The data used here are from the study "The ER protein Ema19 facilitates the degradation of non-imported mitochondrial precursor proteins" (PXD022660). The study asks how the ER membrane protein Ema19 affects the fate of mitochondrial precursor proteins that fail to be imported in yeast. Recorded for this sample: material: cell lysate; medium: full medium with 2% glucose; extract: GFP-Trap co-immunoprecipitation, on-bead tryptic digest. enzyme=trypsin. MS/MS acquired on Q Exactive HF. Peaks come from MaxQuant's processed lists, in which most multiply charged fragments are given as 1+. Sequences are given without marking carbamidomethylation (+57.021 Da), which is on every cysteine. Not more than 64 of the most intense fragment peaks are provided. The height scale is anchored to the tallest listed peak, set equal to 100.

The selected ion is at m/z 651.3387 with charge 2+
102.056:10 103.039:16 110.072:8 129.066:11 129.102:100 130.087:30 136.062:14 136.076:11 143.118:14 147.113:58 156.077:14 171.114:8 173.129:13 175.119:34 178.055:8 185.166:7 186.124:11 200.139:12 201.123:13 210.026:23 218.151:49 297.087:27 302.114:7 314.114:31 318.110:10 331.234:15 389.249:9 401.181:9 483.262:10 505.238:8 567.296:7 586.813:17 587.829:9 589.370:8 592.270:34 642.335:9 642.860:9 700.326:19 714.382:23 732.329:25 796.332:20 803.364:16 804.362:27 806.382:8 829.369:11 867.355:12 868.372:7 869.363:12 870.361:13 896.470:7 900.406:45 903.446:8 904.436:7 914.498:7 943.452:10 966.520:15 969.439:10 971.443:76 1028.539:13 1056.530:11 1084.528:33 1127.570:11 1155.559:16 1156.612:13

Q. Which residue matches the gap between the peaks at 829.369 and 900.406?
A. The peaks are 71.037 apart, matching alanine (A) with residue mass 71.037.

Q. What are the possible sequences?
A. EVRAEDEAALAK
Conf.: secure, 99%

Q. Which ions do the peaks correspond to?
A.
102.056 → a1
129.102 → y1-H2O
130.087 → y1-NH3
147.113 → y1
200.139 → y2-H2O
201.123 → a2
218.151 → y2
331.234 → y3
586.813 → y11++
642.335 → prec-H2O++
700.326 → b6
829.369 → b7
900.406 → b8
943.452 → a9
971.443 → b9
1056.530 → y10-NH3
1084.528 → b10
1127.570 → a11
1155.559 → b11